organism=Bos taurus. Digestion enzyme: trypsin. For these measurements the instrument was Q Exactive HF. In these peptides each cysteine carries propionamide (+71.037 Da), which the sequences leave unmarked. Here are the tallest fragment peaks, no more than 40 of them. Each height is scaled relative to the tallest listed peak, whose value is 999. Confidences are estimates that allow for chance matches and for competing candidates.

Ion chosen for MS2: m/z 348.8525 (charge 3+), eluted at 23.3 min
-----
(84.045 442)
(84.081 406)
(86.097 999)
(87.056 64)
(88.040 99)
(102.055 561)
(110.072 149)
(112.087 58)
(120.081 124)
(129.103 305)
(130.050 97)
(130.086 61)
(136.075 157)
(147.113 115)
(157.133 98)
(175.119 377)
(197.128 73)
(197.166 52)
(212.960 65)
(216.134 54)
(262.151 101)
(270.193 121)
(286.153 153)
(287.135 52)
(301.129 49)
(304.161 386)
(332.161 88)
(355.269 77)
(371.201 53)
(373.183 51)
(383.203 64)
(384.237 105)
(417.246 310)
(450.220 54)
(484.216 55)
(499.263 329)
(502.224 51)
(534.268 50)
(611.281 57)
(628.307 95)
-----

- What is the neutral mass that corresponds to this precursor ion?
  The value is 1043.536 Da, the product of (m/z − 1.00728) and 3.

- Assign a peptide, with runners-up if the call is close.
  1. RINDEIER | 99%

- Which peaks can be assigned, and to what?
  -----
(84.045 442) [E-H2O immonium]
(84.081 406) [unassigned]
(86.097 999) [L/I immonium]
(87.056 64) [N immonium]
(88.040 99) [D immonium]
(102.055 561) [E immonium]
(110.072 149) [unassigned]
(112.087 58) [R-NH3 immonium]
(120.081 124) [unassigned]
(129.103 305) [unassigned]
(130.050 97) [unassigned]
(130.086 61) [unassigned]
(136.075 157) [unassigned]
(147.113 115) [unassigned]
(157.133 98) [unassigned]
(175.119 377) [y(1)]
(197.128 73) [unassigned]
(197.166 52) [unassigned]
(212.960 65) [unassigned]
(216.134 54) [unassigned]
(262.151 101) [unassigned]
(270.193 121) [b(2)]
(286.153 153) [y(2)-H2O]
(287.135 52) [y(2)-NH3]
(301.129 49) [unassigned]
(304.161 386) [y(2)]
(332.161 88) [unassigned]
(355.269 77) [unassigned]
(371.201 53) [b(6)^2]
(373.183 51) [unassigned]
(383.203 64) [unassigned]
(384.237 105) [b(3)]
(417.246 310) [y(3)]
(450.220 54) [unassigned]
(484.216 55) [unassigned]
(499.263 329) [b(4)]
(502.224 51) [unassigned]
(534.268 50) [unassigned]
(611.281 57) [b(5)-NH3]
(628.307 95) [b(5)]
-----

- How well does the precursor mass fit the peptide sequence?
  Calc. m/z 348.8526, error -0.3 ppm.